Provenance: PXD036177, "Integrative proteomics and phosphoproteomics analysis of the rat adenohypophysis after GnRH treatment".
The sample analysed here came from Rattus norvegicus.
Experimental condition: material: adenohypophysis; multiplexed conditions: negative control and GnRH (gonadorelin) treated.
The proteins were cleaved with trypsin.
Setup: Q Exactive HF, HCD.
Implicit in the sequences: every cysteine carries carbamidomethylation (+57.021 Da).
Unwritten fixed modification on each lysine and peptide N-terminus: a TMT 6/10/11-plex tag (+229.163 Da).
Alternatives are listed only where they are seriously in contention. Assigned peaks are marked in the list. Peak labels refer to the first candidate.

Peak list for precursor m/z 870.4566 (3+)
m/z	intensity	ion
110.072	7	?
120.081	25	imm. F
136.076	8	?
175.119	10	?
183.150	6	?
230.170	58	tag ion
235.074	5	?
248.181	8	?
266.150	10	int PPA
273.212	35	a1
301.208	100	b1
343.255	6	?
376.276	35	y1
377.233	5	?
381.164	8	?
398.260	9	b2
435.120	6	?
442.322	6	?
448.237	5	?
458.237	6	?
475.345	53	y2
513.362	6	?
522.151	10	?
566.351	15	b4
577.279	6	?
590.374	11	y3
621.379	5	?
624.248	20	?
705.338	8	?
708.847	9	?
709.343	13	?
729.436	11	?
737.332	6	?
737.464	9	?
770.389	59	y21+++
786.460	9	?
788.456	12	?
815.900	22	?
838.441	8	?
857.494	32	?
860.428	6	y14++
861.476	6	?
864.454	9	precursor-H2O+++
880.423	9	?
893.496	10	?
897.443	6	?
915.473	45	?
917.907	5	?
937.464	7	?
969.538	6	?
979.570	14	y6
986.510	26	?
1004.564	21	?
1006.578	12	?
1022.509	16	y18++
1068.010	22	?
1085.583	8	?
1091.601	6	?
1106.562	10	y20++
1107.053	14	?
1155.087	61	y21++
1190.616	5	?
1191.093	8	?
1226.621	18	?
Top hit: APPAPGAVSGSSGEVDELFDVK plus a sodium ion in place of a proton (+21.982 Da), site not determined
Reliability: 0.40